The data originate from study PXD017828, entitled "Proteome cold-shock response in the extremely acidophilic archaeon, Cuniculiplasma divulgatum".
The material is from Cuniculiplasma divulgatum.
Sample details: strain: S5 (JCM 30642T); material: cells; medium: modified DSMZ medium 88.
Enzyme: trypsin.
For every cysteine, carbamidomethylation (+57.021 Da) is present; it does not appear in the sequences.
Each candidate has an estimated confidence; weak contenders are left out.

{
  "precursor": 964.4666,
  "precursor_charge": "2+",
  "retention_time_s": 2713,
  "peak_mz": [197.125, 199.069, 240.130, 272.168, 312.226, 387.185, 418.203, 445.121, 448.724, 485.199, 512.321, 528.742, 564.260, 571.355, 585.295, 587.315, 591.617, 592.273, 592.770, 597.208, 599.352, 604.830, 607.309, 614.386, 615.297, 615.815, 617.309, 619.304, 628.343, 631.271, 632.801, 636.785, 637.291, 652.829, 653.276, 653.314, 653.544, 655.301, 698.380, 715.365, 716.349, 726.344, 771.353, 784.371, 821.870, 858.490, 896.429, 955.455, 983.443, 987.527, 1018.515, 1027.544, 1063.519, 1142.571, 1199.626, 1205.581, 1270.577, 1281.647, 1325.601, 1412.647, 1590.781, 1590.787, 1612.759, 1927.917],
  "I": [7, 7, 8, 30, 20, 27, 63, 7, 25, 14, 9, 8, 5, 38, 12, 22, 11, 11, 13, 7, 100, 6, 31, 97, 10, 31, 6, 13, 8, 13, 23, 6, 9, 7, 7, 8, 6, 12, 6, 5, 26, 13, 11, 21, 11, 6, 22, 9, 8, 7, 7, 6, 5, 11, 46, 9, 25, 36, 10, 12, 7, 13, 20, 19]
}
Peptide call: EVNTENVGIEAGPVEKNE
How sure: about even
Fragment ions:
| m/z | ion |
|---|---|
| 715.37 | y6 |
| 1142.57 | y11 |
| 784.37 | y15-H2O^2 |
| 955.46 | prec-H2O^2 |
| 1927.92 | prec |